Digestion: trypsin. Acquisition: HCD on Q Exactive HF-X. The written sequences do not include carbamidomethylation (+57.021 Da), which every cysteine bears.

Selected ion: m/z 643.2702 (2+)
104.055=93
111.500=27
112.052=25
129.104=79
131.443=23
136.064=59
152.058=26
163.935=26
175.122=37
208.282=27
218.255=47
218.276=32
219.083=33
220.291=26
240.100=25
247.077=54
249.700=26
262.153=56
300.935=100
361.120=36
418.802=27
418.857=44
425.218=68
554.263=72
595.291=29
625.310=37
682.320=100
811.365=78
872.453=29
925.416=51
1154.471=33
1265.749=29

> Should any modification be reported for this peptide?
No modification to report.

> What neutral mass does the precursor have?
Using (m/z − 1.00728) × 2, the mass is 1284.526 Da.

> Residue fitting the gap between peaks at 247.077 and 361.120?
Observed difference: 114.043. Matching residue: asparagine (N). Residue mass: 114.043.

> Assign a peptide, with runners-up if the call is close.
1. MDNNEQEYSR - confident

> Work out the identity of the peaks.
104.06 immonium M, 175.12 y1+, 219.08 a2+, 247.08 b2+, 262.15 y2+, 361.12 b3+, 425.22 y3+, 554.26 y4+, 682.32 y5+, 811.37 y6+, 925.42 y7+, 1154.47 y9+

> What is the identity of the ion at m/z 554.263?
m/z 554.263 = y4+; the last 4 residues (EYSR), charge 1+.

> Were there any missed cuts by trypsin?
Zero.